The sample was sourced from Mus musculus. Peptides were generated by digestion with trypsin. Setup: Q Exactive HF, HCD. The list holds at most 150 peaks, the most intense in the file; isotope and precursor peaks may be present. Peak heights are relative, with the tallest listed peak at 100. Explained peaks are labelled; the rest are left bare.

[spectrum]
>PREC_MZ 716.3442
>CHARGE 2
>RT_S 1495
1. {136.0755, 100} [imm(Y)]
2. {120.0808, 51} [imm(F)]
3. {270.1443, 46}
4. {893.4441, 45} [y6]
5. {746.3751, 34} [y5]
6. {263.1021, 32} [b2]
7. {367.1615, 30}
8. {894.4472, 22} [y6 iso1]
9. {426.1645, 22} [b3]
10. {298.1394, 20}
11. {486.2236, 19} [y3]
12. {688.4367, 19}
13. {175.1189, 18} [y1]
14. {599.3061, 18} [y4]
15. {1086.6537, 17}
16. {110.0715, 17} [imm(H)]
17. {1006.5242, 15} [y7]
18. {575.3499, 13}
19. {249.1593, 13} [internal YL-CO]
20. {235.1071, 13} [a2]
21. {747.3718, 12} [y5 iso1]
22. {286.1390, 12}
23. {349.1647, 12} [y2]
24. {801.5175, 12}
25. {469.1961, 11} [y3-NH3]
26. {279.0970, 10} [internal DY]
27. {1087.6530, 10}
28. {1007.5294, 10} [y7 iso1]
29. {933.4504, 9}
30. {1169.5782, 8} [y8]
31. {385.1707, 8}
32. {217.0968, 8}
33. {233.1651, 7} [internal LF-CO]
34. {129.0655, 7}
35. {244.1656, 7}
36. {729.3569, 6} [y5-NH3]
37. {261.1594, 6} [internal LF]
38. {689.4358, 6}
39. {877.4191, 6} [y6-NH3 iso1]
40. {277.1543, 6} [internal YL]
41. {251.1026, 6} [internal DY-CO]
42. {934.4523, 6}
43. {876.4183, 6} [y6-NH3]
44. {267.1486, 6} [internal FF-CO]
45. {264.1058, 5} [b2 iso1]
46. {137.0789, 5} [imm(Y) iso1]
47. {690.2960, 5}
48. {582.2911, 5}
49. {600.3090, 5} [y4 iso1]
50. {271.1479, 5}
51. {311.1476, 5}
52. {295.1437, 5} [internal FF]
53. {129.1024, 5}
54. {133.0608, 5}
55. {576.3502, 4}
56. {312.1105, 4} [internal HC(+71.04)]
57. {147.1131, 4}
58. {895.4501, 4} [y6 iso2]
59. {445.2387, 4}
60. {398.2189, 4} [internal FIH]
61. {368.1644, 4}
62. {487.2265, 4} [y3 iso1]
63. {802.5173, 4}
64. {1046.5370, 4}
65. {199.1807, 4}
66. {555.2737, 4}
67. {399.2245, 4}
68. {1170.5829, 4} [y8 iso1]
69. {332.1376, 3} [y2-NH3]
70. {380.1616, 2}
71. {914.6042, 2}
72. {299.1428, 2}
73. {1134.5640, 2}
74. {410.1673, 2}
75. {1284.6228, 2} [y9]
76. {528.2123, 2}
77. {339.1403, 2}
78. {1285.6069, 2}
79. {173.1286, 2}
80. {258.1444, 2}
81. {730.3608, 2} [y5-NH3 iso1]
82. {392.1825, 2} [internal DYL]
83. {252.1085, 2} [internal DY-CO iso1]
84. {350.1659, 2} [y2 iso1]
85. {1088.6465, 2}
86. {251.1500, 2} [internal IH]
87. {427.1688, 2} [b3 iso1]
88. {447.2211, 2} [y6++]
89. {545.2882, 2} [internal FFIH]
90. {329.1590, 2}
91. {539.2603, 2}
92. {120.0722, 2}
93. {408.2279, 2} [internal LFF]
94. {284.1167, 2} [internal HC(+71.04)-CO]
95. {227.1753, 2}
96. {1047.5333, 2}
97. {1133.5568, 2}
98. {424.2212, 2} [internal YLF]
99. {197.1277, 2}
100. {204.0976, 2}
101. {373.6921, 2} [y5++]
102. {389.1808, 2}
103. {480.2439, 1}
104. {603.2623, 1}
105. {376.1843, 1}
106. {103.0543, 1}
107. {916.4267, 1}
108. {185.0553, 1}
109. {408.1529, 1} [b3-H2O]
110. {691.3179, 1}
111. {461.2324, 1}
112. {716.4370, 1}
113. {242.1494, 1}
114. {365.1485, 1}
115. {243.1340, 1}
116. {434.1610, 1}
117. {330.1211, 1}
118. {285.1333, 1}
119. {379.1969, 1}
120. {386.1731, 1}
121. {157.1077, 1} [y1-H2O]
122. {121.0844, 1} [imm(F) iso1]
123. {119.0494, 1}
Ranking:
1) FDYLFFIHC(+71.04)R (confidence 0.90)
Mods: propionamide on C9; Explained intensity: 63%; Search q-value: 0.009; Protein match: NACHT, LRR and PYD domains-containing protein 3 (Nlrp3, Q8R4B8); Position in protein: 249-258; Observed mass: 1430.674 Da; Stretches of unproven order: none